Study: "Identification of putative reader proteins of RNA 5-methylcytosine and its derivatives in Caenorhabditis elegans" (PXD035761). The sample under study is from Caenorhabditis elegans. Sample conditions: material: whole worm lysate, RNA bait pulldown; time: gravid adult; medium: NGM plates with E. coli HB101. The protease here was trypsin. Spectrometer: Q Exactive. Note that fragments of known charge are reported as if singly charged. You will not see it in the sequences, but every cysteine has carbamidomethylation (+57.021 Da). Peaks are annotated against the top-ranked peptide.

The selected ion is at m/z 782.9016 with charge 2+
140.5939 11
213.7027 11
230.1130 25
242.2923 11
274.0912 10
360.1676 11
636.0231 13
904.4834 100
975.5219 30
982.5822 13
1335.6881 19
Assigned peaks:
mz,ion
904.48,y10
975.52,y11 +A
1335.69,y15
230.11,b2 +TQ
Interpretation: TQSSSVAPSVGGGFGVK
Certainty: 0.60
Not ruled out: none found
Neutral mass: 1563.789 Da